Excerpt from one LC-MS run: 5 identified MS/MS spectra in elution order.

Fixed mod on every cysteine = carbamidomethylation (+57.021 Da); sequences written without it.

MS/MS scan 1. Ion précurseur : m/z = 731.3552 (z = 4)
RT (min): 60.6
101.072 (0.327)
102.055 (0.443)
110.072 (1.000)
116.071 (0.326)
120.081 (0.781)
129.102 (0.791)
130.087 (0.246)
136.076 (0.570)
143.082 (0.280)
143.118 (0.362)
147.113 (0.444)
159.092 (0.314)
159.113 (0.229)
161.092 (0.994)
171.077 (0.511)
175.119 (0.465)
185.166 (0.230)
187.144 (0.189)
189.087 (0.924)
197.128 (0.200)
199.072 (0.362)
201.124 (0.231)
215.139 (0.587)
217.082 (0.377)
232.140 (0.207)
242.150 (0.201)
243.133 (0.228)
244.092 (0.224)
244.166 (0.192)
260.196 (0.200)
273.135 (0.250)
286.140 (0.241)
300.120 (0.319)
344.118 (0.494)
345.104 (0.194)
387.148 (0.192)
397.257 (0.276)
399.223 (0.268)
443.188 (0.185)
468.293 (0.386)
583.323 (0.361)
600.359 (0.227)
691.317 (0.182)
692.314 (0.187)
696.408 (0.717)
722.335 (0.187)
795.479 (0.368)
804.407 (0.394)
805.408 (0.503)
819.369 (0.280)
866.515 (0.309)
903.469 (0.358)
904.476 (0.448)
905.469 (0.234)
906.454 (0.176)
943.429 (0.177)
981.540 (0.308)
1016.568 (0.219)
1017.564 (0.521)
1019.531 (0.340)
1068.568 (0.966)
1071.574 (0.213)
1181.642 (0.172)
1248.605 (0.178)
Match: TSESVGEGHPDKICDQISDAVLDAHLK isolated at M+1
Certainty: 0.90
Other possibilities: none close
Elemental formula: C122H197N35O46S; Explained intensity: 56%; Protein: S-adenosylmethionine synthase isoform type-1 (MAT1A, Q00266); Order taken from the database: T1-S2, E3-H9, P10-Q16
Identified fragments: 147.113 -> y(1)+, 260.196 -> y(2)+, 397.257 -> y(3)+, 468.293 -> y(4)+, 583.323 -> y(5)+, 696.408 -> y(6)+, 795.479 -> y(7)+, 866.515 -> y(8)+, 981.540 -> y(9)+, 1068.568 -> y(10)+, 1181.642 -> y(11)+, 1019.531 -> y(18)++, 189.087 -> b(2)+, 129.102 -> y(1)-H2O+, 130.087 -> y(1)-NH3+, 904.476 -> y(16)-H2O++, 171.077 -> b(2)-H2O+, 300.120 -> b(3)-H2O+, 387.148 -> b(4)-H2O+, 161.092 -> a(2)+, 199.072 -> int SE-H2O, 201.124 -> int IS, 217.082 -> int SE, 242.150 -> int QI, 244.092 -> int DQ, 286.140 -> int VGE, 399.223 -> int DAVL, 101.072 -> imm. Q, 102.055 -> imm. E, 110.072 -> imm. H

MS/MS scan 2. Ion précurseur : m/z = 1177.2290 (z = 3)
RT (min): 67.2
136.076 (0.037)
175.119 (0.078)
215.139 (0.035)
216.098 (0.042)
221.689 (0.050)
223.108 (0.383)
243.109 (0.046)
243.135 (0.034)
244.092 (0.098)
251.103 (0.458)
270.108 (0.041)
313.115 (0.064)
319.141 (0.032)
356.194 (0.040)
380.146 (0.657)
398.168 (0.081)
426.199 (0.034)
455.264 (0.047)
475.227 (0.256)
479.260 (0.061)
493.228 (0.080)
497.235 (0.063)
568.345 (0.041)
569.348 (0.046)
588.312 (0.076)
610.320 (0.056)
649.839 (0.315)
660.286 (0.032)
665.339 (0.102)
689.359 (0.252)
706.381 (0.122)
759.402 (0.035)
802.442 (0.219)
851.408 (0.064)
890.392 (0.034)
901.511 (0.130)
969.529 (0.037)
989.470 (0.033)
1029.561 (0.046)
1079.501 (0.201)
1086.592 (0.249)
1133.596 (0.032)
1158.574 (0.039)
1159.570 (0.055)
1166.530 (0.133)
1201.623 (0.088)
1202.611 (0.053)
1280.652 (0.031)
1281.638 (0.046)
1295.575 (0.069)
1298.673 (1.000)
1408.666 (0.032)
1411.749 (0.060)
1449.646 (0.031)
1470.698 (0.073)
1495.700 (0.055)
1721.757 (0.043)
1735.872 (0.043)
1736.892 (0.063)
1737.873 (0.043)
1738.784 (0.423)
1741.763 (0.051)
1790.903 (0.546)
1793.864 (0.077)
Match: [+42.0106]-FEQEMATAASSSSLEKSYELPDGQVITIGNER
Certainty: 0.90
Other possibilities: none close
Elemental formula: C150H237N39O57S; Mass error: +2.4 ppm; Explained intensity: 72%; Order taken from the database: F1-K16, S17-E19, G29-E31
Identified fragments: 175.119 -> y(1)+, 475.227 -> y(4)+, 588.312 -> y(5)+, 689.359 -> y(6)+, 802.442 -> y(7)+, 901.511 -> y(8)+, 1029.561 -> y(9)+, 1086.592 -> y(10)+, 1201.623 -> y(11)+, 1298.673 -> y(12)+, 649.839 -> y(12)++, 1411.749 -> y(13)+, 706.381 -> y(13)++, 1790.903 -> y(16)+, 1280.652 -> y(12)-H2O+, 1281.638 -> y(12)-NH3+, 1202.611 -> y(22)-H2O++, 1721.757 -> b(16)-H2O+, 215.139 -> int IT, 216.098 -> int NE-CO, 223.108 -> int SY-CO, 243.135 -> int LE, 244.092 -> int NE, 251.103 -> int SY, 270.108 -> int PDG, 380.146 -> int SYE, 398.168 -> int PDGQ, 493.228 -> int SYEL, 497.235 -> int PDGQV, 610.320 -> int PDGQVI, 136.076 -> imm. Y

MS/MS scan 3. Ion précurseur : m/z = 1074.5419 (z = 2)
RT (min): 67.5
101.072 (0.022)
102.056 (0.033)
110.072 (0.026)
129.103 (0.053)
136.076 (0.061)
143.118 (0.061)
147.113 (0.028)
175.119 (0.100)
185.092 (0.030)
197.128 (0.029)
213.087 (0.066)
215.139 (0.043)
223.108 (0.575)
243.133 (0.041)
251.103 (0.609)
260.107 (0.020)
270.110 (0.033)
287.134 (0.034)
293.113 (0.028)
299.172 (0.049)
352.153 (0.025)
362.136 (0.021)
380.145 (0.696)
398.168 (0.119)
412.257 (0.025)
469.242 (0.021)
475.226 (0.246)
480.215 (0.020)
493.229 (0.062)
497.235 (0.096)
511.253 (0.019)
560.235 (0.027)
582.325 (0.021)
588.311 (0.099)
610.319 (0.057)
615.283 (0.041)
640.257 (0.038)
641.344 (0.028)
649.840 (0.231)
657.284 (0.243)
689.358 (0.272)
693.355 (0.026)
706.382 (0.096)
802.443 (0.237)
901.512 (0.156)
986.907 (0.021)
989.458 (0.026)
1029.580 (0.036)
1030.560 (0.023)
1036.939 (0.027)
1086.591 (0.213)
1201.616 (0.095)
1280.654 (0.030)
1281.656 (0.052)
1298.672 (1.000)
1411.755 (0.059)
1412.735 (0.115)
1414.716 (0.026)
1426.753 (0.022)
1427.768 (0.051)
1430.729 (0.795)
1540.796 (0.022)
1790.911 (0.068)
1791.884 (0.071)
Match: VEKSYELPDGQVITIGNER isolated at M+1
Certainty: 0.90
Other possibilities: none close
Elemental formula: C93H151N25O33; Explained intensity: 74%; Protein: Putative beta-actin-like protein 3 (POTEKP, Q9BYX7); Order taken from the database: V1-Y5, G10-Q11, G16-E18
Identified fragments: 175.119 -> y(1)+, 475.226 -> y(4)+, 588.311 -> y(5)+, 689.358 -> y(6)+, 802.443 -> y(7)+, 901.512 -> y(8)+, 1086.591 -> y(10)+, 1201.616 -> y(11)+, 1298.672 -> y(12)+, 649.840 -> y(12)++, 1411.755 -> y(13)+, 706.382 -> y(13)++, 1540.796 -> y(14)+, 287.134 -> y(2)-NH3+, 1280.654 -> y(12)-H2O+, 1281.656 -> y(12)-NH3+, 615.283 -> b(11)-NH3++, 185.092 -> int PD-CO, 197.128 -> int IT-H2O, 213.087 -> int PD, 215.139 -> int IT, 223.108 -> int SY-CO, 243.133 -> int EL, 251.103 -> int SY, 270.110 -> int PDG, 293.113 -> int YE, 362.136 -> int SYE-H2O, 380.145 -> int SYE, 398.168 -> int PDGQ, 493.229 -> int SYEL, 497.235 -> int PDGQV, 610.319 -> int PDGQVI, 101.072 -> imm. Q, 102.056 -> imm. E, 136.076 -> imm. Y

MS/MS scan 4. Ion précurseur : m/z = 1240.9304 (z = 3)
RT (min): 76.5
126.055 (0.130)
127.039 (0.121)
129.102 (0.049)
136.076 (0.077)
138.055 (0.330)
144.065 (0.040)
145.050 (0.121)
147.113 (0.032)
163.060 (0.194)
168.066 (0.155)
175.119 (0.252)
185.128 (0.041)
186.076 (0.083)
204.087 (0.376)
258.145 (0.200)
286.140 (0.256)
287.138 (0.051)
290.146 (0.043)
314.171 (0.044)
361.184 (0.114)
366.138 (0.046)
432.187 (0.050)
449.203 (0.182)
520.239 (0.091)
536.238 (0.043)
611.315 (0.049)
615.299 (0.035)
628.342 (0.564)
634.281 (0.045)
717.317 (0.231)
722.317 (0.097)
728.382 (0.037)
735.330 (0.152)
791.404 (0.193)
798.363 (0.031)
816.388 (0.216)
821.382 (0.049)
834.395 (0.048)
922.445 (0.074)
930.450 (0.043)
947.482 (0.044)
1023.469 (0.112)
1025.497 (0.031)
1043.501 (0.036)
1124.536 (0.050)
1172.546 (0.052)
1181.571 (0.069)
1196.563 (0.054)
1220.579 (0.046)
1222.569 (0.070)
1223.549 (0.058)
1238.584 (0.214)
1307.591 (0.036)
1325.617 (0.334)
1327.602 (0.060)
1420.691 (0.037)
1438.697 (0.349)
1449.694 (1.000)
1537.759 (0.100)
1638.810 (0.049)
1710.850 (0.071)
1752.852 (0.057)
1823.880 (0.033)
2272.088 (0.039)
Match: NSIMKCDIDIRKDLYANNVMSGGTTMYPGIADR isolated at M+1
Certainty: 0.85
Other possibilities: anything else (confidence 0.15)
Elemental formula: C156H255N45O52S4; Explained intensity: 27%; Protein: Actin, alpha skeletal muscle (ACTA1, P68133); Order taken from the database: N1-M20, P28-I30
Identified fragments: 175.119 -> y(1)+, 290.146 -> y(2)+, 361.184 -> y(3)+, 628.342 -> y(6)+, 791.404 -> y(7)+, 922.445 -> y(8)+, 1124.536 -> y(10)+, 1181.571 -> y(11)+, 1238.584 -> y(12)+, 1325.617 -> y(13)+, 611.315 -> y(6)-NH3+, 1220.579 -> y(12)-H2O+, 1172.546 -> b(10)-H2O+, 136.076 -> imm. Y

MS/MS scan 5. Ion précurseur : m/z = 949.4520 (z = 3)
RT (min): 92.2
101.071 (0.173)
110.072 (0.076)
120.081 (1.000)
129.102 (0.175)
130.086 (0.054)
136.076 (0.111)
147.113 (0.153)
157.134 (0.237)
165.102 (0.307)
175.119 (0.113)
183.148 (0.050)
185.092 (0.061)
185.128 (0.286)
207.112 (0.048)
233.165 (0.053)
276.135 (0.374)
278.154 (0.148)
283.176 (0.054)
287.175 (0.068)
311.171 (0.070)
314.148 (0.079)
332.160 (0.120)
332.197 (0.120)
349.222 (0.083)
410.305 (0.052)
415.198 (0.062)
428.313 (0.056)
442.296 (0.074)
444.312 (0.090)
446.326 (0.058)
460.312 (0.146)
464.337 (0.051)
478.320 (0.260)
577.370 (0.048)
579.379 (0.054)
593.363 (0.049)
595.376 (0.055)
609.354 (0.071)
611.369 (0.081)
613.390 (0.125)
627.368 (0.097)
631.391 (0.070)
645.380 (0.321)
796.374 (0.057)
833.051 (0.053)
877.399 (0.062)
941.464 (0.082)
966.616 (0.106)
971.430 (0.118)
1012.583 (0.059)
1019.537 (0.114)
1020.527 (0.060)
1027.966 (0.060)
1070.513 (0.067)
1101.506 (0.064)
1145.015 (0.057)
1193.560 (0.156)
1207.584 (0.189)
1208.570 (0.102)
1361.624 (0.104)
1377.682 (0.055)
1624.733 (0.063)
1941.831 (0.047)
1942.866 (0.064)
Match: ALFQPSFLGMESCGIHETTFNSIMK isolated at M+1
Certainty: 0.90
Other possibilities: none close
Elemental formula: C126H193N31O38S3; Explained intensity: 54%; Order taken from the database: A1-L2, G9-M10, S12-C13, G14-I15, T18-I23
Identified fragments: 147.113 -> y(1)+, 278.154 -> y(2)+, 941.464 -> y(8)+, 1070.513 -> y(9)+, 1207.584 -> y(10)+, 1377.682 -> y(12)+, 1624.733 -> y(14)+, 877.399 -> y(15)++, 1941.831 -> y(17)+, 971.430 -> y(17)++, 1027.966 -> y(18)++, 1101.506 -> y(19)++, 1145.015 -> y(20)++, 1193.560 -> y(21)++, 185.128 -> b(2)+, 332.197 -> b(3)+, 129.102 -> y(1)-H2O+, 130.086 -> y(1)-NH3+, 157.134 -> a(2)+, 185.092 -> int PS, 276.135 -> int FQ, 314.148 -> int PSF-H2O, 332.160 -> int PSF, 101.071 -> imm. Q, 110.072 -> imm. H, 120.081 -> imm. F

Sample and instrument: The sample was sourced from Homo sapiens. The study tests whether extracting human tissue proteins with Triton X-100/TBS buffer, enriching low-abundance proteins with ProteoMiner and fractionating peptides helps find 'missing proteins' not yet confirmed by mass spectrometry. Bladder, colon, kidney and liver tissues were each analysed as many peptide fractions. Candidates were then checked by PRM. For these spectra the fragmentation method was HCD.